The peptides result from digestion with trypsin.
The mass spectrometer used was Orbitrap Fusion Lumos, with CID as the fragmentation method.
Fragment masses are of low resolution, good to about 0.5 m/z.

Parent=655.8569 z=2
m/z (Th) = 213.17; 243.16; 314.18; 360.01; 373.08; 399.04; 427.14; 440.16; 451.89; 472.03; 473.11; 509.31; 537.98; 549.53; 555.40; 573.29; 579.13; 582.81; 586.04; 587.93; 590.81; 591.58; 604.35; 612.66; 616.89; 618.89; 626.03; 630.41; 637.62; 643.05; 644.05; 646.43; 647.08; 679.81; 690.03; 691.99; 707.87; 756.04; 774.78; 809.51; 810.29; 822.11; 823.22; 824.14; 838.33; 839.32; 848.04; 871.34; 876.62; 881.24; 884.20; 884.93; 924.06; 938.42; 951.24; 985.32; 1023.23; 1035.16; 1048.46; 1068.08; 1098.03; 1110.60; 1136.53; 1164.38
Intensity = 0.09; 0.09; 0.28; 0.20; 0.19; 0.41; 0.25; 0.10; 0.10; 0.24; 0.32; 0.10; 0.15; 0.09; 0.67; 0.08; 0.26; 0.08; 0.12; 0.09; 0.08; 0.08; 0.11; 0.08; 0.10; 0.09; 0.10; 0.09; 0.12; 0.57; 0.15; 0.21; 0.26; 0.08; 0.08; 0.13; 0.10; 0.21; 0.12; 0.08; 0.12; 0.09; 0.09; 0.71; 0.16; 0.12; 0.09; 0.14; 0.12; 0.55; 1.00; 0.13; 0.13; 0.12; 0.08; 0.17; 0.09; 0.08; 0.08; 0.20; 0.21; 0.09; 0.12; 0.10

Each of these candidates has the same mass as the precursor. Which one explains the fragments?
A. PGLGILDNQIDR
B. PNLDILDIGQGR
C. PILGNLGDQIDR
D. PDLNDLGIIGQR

Pick D, PDLNDLGIIGQR. b and y ions with a match: 2 for A, 5 for B, 2 for C and 14 for D.

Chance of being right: 99%
Peak assignments: b5 = 555.40, y6 = 643.05, y4 = 473.11, y3 = 360.01, y9 = 985.32, b8 = 838.33, b5-NH3 = 537.98, y6 isotope = 644.05, y8 = 871.34, y5 = 586.04, b11 = 1136.53, b4 = 440.16, b2 = 213.17, b9 = 951.24